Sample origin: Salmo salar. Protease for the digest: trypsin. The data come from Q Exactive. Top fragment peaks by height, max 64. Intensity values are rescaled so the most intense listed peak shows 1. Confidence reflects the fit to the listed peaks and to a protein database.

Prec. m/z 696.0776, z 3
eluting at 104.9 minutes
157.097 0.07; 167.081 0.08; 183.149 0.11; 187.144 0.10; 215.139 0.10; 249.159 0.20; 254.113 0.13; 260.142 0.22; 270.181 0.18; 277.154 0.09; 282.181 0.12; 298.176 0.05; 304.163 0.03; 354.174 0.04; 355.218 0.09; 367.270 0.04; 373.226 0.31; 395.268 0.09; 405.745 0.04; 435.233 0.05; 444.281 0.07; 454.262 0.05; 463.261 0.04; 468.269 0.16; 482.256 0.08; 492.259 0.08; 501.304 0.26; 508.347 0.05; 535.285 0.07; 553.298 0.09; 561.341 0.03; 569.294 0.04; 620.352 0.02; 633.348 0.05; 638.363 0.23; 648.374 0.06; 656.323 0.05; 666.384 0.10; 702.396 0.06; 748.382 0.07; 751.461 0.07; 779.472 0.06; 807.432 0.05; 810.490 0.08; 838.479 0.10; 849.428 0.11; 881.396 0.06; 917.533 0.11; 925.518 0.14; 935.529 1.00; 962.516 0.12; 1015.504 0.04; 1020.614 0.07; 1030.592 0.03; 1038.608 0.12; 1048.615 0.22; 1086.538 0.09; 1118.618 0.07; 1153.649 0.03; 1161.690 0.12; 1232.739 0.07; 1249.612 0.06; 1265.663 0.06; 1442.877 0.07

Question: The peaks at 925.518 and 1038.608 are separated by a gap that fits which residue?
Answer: Observed 113.090, residue mass 113.084, matched to leucine or isoleucine (L/I).

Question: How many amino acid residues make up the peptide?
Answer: 20 residues in total.

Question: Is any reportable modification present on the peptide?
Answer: No reportable modification.

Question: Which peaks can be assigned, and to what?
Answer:
ion	m/z
y4	444.281
y5	501.304
y6	638.363
y8	838.479
y9	935.529
y9++	468.269
y10	1048.615
y11	1161.690
y12	1232.739
y14	1442.877
b2	260.142
b3	373.226
b9	925.518
b9++	463.261
b10	1038.608
y6-H2O	620.352
b3-H2O	355.218
b9-H2O++	454.262
int. PLA	282.181
int. LPS	298.176
int. PLAL	395.268
int. PSLH	435.233
int. PSLHG	492.259
int. PLALL	508.347
int. PSSPLA	553.298

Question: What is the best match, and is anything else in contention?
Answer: MKLPSSPLALLPSLHGPLSK
How sure: near certain, 99%

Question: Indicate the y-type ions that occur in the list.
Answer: y4, y5, y6, y8, y9, y10, y11, y12 and y14.

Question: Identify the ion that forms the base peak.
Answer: Identity of m/z 935.529: y9 - the last 9 residues (PSLHGPLSK), charge 1+.

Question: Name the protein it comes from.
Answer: Apolipoprotein B-100 (apoba, A0A1S3SQ44), residues 206 to 225.

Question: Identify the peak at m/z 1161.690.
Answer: The peak at m/z 1161.690 is assigned to y11, which represents the last 11 residues (LLPSLHGPLSK), charge 1+.